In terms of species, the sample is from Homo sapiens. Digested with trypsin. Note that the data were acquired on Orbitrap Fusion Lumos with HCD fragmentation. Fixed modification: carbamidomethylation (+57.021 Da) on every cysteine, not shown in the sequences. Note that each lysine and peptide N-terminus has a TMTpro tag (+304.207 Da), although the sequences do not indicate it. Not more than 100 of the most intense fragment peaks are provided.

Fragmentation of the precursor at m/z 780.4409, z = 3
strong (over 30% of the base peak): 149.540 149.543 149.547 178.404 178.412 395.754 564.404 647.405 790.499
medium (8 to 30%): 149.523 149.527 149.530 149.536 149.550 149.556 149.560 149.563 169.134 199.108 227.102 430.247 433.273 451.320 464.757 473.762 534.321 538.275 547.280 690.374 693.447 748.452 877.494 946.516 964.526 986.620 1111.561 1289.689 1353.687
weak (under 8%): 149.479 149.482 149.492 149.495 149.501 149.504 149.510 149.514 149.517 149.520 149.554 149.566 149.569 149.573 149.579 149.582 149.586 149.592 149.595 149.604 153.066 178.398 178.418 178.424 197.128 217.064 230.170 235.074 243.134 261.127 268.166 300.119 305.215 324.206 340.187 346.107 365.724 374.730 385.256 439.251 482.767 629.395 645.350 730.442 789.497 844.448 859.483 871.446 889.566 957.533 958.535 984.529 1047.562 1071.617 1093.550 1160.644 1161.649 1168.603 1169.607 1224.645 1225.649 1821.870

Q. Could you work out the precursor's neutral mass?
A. From (m/z − 1.00728) × 3 we get 2338.301 Da.

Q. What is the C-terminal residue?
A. That is lysine (K).

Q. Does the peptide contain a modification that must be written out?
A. Yes, the peptide bears oxidation on M7.

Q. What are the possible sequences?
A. QTLTESM[Oxidation]LEPVPELK 99%

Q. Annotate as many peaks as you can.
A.
y1 451.32
y2 564.40
y3 693.45
y4 790.50
y4++ 395.75
y5 889.57
y6 986.62
b1 433.27
b2 534.32
b3 647.41
b4 748.45
b5 877.49
b6 964.53
b7 1111.56
b8 1224.65
b9 1353.69
b3-H2O 629.40
b4-H2O 730.44
b5-H2O 859.48
b6-H2O 946.52
b7-CH4SO 1047.56
b7-H2O 1093.55
b8-CH4SO 1160.64
b9-CH4SO 1289.69
int. LEP 340.19
tag ion 305.22
b8 M+1 1225.65

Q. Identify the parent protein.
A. Ubiquitin conjugation factor E4 B (UBE4B, O95155), residues 1273 to 1287.

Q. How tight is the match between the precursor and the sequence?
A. From the calculated m/z, 780.4390, an error of +2.5 ppm follows.